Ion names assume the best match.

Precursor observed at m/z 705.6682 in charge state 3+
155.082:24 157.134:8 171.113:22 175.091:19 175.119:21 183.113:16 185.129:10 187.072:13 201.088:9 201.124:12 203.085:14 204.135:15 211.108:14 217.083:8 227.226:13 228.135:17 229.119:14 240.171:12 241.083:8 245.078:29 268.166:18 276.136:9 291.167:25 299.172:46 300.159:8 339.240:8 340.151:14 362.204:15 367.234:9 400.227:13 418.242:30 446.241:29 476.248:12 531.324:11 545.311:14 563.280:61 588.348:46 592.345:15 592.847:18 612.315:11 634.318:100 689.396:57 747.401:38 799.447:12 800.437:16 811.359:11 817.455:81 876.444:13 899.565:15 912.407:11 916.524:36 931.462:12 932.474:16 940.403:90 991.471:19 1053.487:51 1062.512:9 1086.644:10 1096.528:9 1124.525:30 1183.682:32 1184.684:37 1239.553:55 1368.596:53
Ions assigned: y2 204.135, y3 291.167, y4 362.204, y5 476.248, y6 563.280, y7 634.318, y8 747.401, y9 876.444, y10 991.471, y11 1062.512, b2 211.108, b3 340.151, b7 811.359, b8 940.403, b9 1053.487, b10 1124.525, b11 1239.553, b12 1368.596, a2 183.113, a8 912.407, a10 1096.528, int(LA-CO) 157.134, int(LA) 185.129, int(AD) 187.072, int(EA) 201.088, int(VE-CO) 201.124, int(DE-CO) 217.083, int(VE) 229.119, int(DE) 245.078, int(VEA) 300.159
Sequence: (-17.03)-QVEAERDELADELASNASGK - high
Modifications: cyclisation to pyroglutamate on the N-terminus; Molecular formula: C86H139N25O37; Theoretical neutral mass: 2113.9764 Da; Precursor error: +3.0 ppm; Explained intensity: 51%; Cleavages seen: 14 of 19; Protein's organism: Danio rerio; Precursor neutral mass: 2113.983 Da
Probable second peptide in the scan: AVQFVEEQPGLVQTGLGSVR [z=3] - b2 171.113, y1 175.119, b3 299.172, y4 418.242, b4 446.241, y5 531.324, b5 545.311, y6 588.348, y7 689.396, y8 817.455, y9 916.524, y12 1183.682

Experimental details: Sample origin: Danio rerio. The protein sample was treated with trypsin for digestion. Fragmented using HCD.